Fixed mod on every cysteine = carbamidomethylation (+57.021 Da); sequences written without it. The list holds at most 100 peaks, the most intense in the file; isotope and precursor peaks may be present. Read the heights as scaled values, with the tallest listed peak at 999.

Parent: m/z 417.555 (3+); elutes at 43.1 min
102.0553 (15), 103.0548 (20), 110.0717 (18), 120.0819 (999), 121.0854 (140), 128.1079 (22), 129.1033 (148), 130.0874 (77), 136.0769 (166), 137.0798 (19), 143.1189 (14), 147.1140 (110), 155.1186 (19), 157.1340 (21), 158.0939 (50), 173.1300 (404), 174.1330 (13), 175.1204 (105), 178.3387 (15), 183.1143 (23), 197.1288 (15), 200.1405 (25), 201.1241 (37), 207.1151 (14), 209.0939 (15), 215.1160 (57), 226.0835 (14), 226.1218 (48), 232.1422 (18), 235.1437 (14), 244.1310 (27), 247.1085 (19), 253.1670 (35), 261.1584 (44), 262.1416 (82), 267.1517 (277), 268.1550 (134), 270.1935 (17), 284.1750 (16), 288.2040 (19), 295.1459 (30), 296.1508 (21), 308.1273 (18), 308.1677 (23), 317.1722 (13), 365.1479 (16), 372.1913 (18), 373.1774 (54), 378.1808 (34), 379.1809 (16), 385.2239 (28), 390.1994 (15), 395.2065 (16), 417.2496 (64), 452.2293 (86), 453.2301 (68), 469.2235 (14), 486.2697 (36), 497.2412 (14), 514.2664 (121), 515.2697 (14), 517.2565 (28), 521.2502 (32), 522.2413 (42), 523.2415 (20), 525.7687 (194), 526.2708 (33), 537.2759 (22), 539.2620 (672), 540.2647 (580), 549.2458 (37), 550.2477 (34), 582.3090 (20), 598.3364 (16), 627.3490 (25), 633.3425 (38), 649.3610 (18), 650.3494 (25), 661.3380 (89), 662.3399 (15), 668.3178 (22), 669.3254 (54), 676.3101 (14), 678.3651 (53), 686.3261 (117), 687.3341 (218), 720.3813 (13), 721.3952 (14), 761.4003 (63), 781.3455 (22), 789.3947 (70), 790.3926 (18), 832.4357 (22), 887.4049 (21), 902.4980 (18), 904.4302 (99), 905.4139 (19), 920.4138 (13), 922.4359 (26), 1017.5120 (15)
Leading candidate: SLIRDEFQDK [99%]
Modified residues: none | Theoretical neutral mass: 1249.6303 Da | Intensity explained: 39% | Bonds covered: 8 of 9 | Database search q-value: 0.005
Matched peaks: imm. E at 102.0553 | imm. F at 120.0819 | imm. F M+1 at 121.0854 | y(1)-H2O at 129.1033 | y(1)-NH3 at 130.0874 | y(1) at 147.1140 | a(2) at 173.1300 | a(2) M+1 at 174.1330 | b(2)-H2O at 183.1143 | b(2) at 201.1241 | y(2)-H2O at 244.1310 | y(2) at 262.1416 | y(3)-H2O at 372.1913 | y(3)-NH3 at 373.1774 | IRD internal at 385.2239 | y(3) at 390.1994 | y(7) 2+ at 469.2235 | IRDE internal at 514.2664 | IRDE internal M+1 at 515.2697 | y(8)-NH3 2+ at 517.2565 | y(8) 2+ at 525.7687 | y(8) 2+ M+1 at 526.2708 | y(4) at 537.2759 | y(9) 2+ at 582.3090 | y(6) at 781.3455 | y(7)-NH3 at 920.4138

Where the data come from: Proteolytic enzyme: trypsin. Fragment spectra were generated by HCD and measured on Orbitrap Fusion Lumos.